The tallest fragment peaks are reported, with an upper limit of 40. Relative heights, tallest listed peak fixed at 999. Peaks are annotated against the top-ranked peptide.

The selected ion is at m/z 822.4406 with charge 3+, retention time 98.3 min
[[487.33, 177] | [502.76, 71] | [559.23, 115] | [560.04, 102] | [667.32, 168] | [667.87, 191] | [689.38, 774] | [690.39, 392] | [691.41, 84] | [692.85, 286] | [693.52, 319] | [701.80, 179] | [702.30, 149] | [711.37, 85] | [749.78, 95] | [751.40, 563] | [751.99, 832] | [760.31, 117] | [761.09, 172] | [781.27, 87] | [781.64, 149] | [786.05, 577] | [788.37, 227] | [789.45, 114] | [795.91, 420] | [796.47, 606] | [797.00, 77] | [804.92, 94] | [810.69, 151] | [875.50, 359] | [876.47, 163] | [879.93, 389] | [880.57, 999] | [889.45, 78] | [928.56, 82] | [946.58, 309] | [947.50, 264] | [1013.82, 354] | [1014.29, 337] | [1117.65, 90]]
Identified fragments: 487.33: y4 | 689.38: y6 | 788.37: y7 | 875.50: y8 | 502.76: b7++ | 1117.65: b8 | 667.32: b10++ | 711.37: b11++ | 760.31: b12++ | 795.91: b13++ | 889.45: b15++ | 751.40: b12-H2O++ | 928.56: y18-H2O++ or y9-H2O | 946.58: y9 or b16++ | 690.39: y6 M+1 | 789.45: y7 M+1 | 876.47: y8 M+1
Top candidate: [TMTpro]-ASEVAELIDTSVASVN[Deamidated]SALQR, fair; [TMTpro]-ASEVAELIDTSVASVNSALQ[Deamidated]R, speculative
Positional isomers that this scan does not fully resolve.
Precursor neutral mass: 2464.300 Da

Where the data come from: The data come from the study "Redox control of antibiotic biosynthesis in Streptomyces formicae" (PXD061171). The sample is from Streptomyces formicae. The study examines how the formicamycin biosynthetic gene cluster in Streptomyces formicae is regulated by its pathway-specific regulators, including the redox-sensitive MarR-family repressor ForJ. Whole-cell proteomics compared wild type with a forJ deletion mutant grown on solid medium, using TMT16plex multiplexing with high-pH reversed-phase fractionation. The sample: material: whole-cell biomass; medium: SFM agar; time: 5 days growth. Digest: trypsin. Fragmentation: CID; instrument: Orbitrap Eclipse. Expect fragment mass errors of up to 0.5 m/z.